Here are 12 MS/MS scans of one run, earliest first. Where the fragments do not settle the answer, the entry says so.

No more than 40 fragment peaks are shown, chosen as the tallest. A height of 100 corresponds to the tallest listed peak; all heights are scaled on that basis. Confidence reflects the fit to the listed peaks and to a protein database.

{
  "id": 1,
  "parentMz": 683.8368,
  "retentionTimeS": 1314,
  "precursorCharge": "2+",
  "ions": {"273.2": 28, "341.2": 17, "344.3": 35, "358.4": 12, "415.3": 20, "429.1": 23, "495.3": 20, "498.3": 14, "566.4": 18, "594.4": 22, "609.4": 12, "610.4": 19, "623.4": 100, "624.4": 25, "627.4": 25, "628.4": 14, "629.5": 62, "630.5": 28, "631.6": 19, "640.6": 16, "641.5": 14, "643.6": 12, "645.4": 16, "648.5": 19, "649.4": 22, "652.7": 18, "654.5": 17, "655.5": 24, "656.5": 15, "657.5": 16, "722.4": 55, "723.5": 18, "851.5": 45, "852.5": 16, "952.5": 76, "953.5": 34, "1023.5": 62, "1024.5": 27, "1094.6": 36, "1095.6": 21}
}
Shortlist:
1) [Carbamidomethyl]-TNAATEVGAHGGPK (confidence 45%)
Assigned peaks: {"273.2": "b2", "341.2": "y4-NH3", "344.3": "b3", "415.3": "b4", "495.3": "y5", "498.3": "b5-H2O", "566.4": "y6", "623.4": "y7", "624.4": "y7 isotope", "627.4": "b6-H2O", "645.4": "b6", "722.4": "y8", "723.5": "y8 isotope", "851.5": "y9", "852.5": "y9 isotope", "952.5": "y10", "953.5": "y10 isotope", "1023.5": "y11", "1024.5": "y11 isotope", "1094.6": "y12", "1095.6": "y12 isotope"}

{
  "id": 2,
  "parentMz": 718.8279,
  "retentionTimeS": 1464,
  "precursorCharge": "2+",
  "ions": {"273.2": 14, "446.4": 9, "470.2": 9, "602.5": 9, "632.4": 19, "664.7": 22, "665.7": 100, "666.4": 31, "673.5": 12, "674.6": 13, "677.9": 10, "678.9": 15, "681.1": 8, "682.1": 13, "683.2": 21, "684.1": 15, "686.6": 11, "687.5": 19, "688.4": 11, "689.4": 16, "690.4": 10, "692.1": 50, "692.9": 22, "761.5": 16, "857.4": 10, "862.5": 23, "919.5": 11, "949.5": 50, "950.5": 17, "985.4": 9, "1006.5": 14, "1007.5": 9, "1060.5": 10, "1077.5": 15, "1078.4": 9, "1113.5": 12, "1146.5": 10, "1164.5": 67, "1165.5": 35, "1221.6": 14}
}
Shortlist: no peptide assigned

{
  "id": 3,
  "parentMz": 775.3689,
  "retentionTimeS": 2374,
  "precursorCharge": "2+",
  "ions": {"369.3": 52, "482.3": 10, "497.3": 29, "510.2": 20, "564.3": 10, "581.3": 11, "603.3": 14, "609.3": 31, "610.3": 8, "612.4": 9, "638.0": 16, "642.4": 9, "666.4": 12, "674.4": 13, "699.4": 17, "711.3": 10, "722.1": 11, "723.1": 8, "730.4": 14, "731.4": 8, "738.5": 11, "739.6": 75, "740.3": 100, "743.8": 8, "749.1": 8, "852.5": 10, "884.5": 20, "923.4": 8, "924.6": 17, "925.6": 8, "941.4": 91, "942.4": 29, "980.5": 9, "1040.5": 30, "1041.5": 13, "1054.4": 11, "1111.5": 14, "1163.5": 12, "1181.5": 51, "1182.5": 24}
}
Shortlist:
1) GAFYAVGQGSDQPPR (confidence 99%)
Modified residues: none | Source protein: Probable cytosol aminopeptidase (pepA, Q88P73)
Assigned peaks: {"369.3": "y3", "482.3": "a5", "497.3": "y4", "510.2": "b5", "581.3": "a6", "609.3": "b6", "610.3": "b6 isotope", "612.4": "y5", "638.0": "y12 2+", "666.4": "b7", "699.4": "y6", "711.3": "y13 2+", "884.5": "y8", "923.4": "y9-H2O", "941.4": "y9", "942.4": "y9 isotope", "1040.5": "y10", "1041.5": "y10 isotope", "1111.5": "y11", "1163.5": "b12-H2O", "1181.5": "b12", "1182.5": "b12 isotope"}

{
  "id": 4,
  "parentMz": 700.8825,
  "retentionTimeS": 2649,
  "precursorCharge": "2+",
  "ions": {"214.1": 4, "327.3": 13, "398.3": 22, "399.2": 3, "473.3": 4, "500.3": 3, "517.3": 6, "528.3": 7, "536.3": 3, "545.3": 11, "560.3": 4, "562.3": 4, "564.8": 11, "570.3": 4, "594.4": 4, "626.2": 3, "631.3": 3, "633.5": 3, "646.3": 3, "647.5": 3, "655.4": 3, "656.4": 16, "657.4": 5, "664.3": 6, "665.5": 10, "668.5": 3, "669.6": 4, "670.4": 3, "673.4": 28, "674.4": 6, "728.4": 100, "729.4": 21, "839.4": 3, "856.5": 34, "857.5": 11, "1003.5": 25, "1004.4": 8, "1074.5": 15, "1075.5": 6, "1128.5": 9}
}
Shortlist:
1) [Carbamidomethyl]-VGLAFQPASAQVR (confidence 70%)
Assigned peaks: {"214.1": "b2", "327.3": "b3", "398.3": "b4", "399.2": "b4 isotope", "473.3": "y4", "517.3": "a5", "528.3": "b5-NH3", "545.3": "b5", "560.3": "y5", "594.4": "y11 2+", "631.3": "y6", "655.4": "b6-H2O", "656.4": "b6-NH3", "657.4": "b6-NH3 isotope", "673.4": "b6", "674.4": "b6 isotope", "728.4": "y7", "729.4": "y7 isotope", "839.4": "y8-NH3", "856.5": "y8", "857.5": "y8 isotope", "1003.5": "y9", "1004.4": "y9 isotope", "1074.5": "y10", "1075.5": "y10 isotope"}

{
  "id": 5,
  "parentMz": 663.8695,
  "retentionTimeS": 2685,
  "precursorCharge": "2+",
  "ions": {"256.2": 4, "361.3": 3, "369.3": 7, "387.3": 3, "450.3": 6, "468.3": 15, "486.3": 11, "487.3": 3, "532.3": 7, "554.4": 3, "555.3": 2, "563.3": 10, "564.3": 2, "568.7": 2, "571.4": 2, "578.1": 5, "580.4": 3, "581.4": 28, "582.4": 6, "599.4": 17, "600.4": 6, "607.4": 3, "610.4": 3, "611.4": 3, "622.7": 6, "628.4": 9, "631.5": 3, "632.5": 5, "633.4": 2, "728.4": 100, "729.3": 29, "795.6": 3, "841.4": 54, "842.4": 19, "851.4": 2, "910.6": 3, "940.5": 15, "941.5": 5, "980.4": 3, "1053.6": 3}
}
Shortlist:
1) TATLVLPVGE[Carbamidomethyl]NR (confidence 70%)
Assigned peaks: {"256.2": "b3-H2O", "369.3": "b4-H2O", "387.3": "b4", "468.3": "b5-H2O", "486.3": "b5", "487.3": "b5 isotope", "532.3": "y4", "571.4": "a6", "581.4": "b6-H2O", "599.4": "b6", "600.4": "b6 isotope", "728.4": "y6", "729.3": "y6 isotope", "795.6": "b8", "841.4": "y7", "842.4": "y7 isotope", "940.5": "y8", "941.5": "y8 isotope", "1053.6": "y9"}

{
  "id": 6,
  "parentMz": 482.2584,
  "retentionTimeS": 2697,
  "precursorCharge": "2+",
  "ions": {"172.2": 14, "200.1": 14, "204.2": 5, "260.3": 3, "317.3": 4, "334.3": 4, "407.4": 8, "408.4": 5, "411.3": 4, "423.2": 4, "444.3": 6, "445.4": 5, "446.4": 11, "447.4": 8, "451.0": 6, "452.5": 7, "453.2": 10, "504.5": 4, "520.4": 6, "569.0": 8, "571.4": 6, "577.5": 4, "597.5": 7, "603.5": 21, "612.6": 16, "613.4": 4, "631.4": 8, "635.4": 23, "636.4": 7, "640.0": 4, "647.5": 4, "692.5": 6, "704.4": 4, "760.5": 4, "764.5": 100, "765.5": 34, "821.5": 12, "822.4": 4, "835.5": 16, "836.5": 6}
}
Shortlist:
1) [Carbamidomethyl]-AAEDLFLK (confidence 55%)
2) AAE[Carbamidomethyl]DLFLK (confidence 5%)
Same sequence; the site is what is uncertain.
Assigned peaks (top candidate): {"172.2": "a2", "200.1": "b2", "260.3": "y2", "407.4": "y3", "444.3": "b4", "520.4": "y4", "635.4": "y5", "636.4": "y5 isotope", "704.4": "b6", "764.5": "y6", "765.5": "y6 isotope", "835.5": "y7", "836.5": "y7 isotope"}

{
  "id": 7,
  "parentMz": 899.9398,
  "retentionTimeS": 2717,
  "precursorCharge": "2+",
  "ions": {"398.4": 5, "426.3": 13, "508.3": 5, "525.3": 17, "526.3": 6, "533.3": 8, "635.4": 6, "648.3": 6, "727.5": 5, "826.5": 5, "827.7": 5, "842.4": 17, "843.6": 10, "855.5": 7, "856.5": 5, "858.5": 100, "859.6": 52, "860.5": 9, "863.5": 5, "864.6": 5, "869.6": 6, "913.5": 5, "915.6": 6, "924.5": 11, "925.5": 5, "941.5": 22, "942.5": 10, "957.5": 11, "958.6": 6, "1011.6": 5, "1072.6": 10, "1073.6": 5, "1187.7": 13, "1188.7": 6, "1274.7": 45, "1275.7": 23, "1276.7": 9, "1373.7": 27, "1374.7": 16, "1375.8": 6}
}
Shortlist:
1) [Carbamidomethyl]-SPAIVSDDVPLDSAAER (confidence 65%)
Assigned peaks: {"398.4": "a4", "426.3": "b4", "508.3": "b5-NH3", "525.3": "b5", "526.3": "b5 isotope", "533.3": "y5", "648.3": "y6", "727.5": "b7", "842.4": "b8", "843.6": "b8 isotope", "858.5": "y8", "859.6": "y8 isotope", "913.5": "a9", "924.5": "b9-NH3", "925.5": "b9-NH3 isotope", "941.5": "b9", "942.5": "b9 isotope", "957.5": "y9", "958.6": "y9 isotope", "1072.6": "y10", "1073.6": "y10 isotope", "1187.7": "y11", "1188.7": "y11 isotope", "1274.7": "y12", "1275.7": "y12 isotope", "1373.7": "y13", "1374.7": "y13 isotope"}

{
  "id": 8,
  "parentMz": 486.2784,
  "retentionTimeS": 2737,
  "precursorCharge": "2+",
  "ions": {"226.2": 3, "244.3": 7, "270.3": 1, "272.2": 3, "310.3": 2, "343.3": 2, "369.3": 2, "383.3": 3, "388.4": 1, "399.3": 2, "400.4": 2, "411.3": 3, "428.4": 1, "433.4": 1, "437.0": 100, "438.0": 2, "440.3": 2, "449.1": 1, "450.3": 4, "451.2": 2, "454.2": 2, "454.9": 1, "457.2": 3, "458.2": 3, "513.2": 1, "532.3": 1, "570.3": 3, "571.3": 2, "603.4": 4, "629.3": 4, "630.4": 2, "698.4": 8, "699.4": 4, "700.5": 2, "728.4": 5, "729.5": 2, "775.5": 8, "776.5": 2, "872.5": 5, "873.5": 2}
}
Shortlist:
1) VPD[Carbamidomethyl]LFVPK (confidence 90%)
Modified residues: carbamidomethylation on D3 | Source protein: Electron transfer flavoprotein-ubiquinone oxidoreductase (PP_4203, Q88F95)
Assigned peaks: {"226.2": "y2-H2O", "244.3": "y2", "437.0": "y7 2+", "603.4": "y5", "629.3": "b5", "630.4": "b5 isotope", "728.4": "b6", "729.5": "b6 isotope", "775.5": "y6", "776.5": "y6 isotope", "872.5": "y7", "873.5": "y7 isotope"}

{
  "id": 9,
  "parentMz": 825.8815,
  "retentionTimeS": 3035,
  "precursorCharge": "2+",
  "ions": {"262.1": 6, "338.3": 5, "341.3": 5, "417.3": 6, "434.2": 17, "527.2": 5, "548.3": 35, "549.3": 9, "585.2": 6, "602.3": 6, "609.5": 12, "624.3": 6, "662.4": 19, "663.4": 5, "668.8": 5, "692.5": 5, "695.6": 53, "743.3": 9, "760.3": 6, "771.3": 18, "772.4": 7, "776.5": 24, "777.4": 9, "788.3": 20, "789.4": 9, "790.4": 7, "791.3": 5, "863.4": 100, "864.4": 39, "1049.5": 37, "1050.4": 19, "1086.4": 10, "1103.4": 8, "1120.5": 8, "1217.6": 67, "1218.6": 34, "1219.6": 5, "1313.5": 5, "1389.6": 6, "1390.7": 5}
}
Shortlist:
1) FND[Carbamidomethyl]PAWSNNPLYR (confidence 90%)
Modified residues: carbamidomethylation on D3 | Source protein: Poly(3-hydroxyalkanoate) polymerase 1 (phaA, Q88D25)
Assigned peaks: {"262.1": "b2", "338.3": "y2", "417.3": "b3-NH3", "434.2": "b3 or y3-NH3", "548.3": "y4", "549.3": "y4 isotope", "585.2": "b5-NH3", "602.3": "b5", "609.5": "y10 2+", "662.4": "y5", "663.4": "y5 isotope", "695.6": "y11 2+", "743.3": "y12-H2O 2+", "760.3": "a6", "771.3": "b6-NH3", "772.4": "b6-NH3 isotope", "776.5": "y6", "777.4": "y6 isotope", "788.3": "b6", "789.4": "b6 isotope", "863.4": "y7", "864.4": "y7 isotope", "1049.5": "y8", "1050.4": "y8 isotope", "1086.4": "b9-NH3", "1103.4": "b9", "1120.5": "y9", "1217.6": "y10", "1218.6": "y10 isotope", "1313.5": "b11", "1389.6": "y11", "1390.7": "y11 isotope"}

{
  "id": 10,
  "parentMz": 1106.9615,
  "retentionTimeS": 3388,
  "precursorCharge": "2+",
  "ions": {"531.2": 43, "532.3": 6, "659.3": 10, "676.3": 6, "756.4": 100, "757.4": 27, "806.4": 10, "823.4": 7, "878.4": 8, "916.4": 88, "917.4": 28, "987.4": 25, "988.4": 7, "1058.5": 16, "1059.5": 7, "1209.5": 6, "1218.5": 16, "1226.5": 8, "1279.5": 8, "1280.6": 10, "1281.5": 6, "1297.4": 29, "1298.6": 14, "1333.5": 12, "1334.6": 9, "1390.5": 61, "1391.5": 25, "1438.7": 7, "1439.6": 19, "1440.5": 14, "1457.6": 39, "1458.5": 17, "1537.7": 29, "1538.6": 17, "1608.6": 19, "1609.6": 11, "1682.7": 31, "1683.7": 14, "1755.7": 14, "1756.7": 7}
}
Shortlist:
1) DDNIFAFGDC[Carbamidomethyl]AAC[Carbamidomethyl]PQPGSDR (confidence 90%)
Modified residues: carbamidomethylation on C10 and carbamidomethylation on C13 | Source protein: NADH dehydrogenase (ndh, Q88Q70)
Assigned peaks: {"531.2": "y5", "532.3": "y5 isotope", "659.3": "y6 or b6-NH3", "676.3": "b6", "756.4": "y7", "757.4": "y7 isotope", "806.4": "b7-NH3", "823.4": "b7", "878.4": "y16 2+", "916.4": "y8", "917.4": "y8 isotope", "987.4": "y9", "988.4": "y9 isotope", "1058.5": "y10", "1059.5": "y10 isotope", "1209.5": "b11-NH3", "1218.5": "y11", "1226.5": "b11", "1279.5": "b12-H2O", "1280.6": "b12-NH3", "1281.5": "b12-NH3 isotope", "1297.4": "b12", "1298.6": "b12 isotope", "1333.5": "y12", "1334.6": "y12 isotope", "1390.5": "y13", "1391.5": "y13 isotope", "1439.6": "b13-H2O", "1457.6": "b13", "1458.5": "b13 isotope", "1537.7": "y14", "1538.6": "y14 isotope", "1608.6": "y15", "1609.6": "y15 isotope", "1682.7": "b15", "1683.7": "b15 isotope", "1755.7": "y16", "1756.7": "y16 isotope"}

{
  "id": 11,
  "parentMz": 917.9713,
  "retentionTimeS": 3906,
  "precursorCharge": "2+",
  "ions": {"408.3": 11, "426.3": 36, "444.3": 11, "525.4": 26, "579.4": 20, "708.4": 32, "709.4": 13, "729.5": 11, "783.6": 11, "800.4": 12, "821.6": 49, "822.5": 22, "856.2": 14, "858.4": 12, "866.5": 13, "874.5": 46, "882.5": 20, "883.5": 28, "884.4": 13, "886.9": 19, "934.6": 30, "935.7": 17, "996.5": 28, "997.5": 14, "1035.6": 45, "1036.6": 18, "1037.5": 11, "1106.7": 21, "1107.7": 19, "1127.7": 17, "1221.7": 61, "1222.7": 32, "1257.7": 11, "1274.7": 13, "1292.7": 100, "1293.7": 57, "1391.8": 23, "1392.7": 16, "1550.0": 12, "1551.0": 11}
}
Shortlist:
1) LD[Carbamidomethyl]GTVADATLLEDGFLK (confidence 40%)
2) [Carbamidomethyl]-LDGTVADATLLEDGFLK (confidence 30%)
Same sequence; the site is what is uncertain.
Assigned peaks (top candidate): {"426.3": "b4-H2O", "444.3": "b4", "525.4": "b5-H2O", "579.4": "y5", "708.4": "y6", "709.4": "y6 isotope", "729.5": "b7", "800.4": "b8", "821.6": "y7", "822.5": "y7 isotope", "883.5": "b9-H2O", "884.4": "b9-H2O isotope", "934.6": "y8", "935.7": "y8 isotope", "996.5": "b10-H2O", "997.5": "b10-H2O isotope", "1035.6": "y9", "1036.6": "y9 isotope", "1106.7": "y10", "1107.7": "y10 isotope", "1127.7": "b11", "1221.7": "y11", "1222.7": "y11 isotope", "1274.7": "y12-H2O", "1292.7": "y12", "1293.7": "y12 isotope", "1391.8": "y13", "1392.7": "y13 isotope", "1550.0": "y15", "1551.0": "y15 isotope"}

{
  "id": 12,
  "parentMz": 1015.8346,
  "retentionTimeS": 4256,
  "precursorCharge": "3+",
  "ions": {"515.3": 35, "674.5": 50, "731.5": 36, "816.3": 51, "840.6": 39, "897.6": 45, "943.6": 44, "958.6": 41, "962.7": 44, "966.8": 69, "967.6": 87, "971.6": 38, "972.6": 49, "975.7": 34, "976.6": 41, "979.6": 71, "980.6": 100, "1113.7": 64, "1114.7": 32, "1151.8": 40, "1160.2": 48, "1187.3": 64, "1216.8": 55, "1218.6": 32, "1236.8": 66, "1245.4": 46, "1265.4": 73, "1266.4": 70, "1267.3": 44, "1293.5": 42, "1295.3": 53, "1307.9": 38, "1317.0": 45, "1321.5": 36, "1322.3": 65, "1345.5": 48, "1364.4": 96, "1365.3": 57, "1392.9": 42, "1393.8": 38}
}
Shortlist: unassigned

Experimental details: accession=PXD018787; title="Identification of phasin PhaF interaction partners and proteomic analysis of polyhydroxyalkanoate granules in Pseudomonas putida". In terms of species, the sample is from Pseudomonas putida KT2440. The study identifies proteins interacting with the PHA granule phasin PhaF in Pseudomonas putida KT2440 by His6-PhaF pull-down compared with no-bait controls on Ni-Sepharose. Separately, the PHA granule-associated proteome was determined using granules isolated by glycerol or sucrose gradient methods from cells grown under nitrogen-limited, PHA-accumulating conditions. Pull-down eluates or isolated PHA granules run briefly on SDS-PAGE, two gel slices trypsin-digested; nanoLC on Acclaim PepMap C18 (110 min gradient), LTQ-Orbitrap Velos positive mode, top-15 CID. Digested with trypsin. Spectra were acquired by CID fragmentation; the instrument was LTQ Orbitrap Velos. Low-resolution MS/MS; allow 0.5 m/z on fragment masses.